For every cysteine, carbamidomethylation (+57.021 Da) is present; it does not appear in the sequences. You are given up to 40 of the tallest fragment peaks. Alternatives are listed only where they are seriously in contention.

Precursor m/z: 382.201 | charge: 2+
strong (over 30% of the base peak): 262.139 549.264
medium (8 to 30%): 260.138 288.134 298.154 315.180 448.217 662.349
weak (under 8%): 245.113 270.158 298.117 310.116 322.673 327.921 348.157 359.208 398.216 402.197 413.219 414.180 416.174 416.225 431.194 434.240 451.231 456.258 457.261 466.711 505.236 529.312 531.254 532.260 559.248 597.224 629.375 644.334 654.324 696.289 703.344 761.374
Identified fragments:
434.240: y_4
549.264: y_5 +D
662.349: y_6 +L
532.260: b_5
315.180: y_3-H2O
416.225: y_4-H2O
531.254: y_5-H2O
644.334: y_6-H2O
322.673: y_6-H2O++
Ranked matches:
#1 TLDTTGR | 0.45
#2 ITTN(+0.98)TGR | 0.20
#3 something unlisted | 0.35
More than one peptide fits the precursor and some of the fragments.

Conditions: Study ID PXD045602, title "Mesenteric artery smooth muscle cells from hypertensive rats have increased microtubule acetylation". Sample organism: Rattus norvegicus. Conditions of this sample: material: mesenteric artery; extract: anti-acetylated tubulin immunoprecipitation, trypsin and Glu-C digest. The digestion used trypsin. Spectra from timsTOF Pro. Processing: isotope clusters collapsed and converted to charge 1; other peaks left as measured.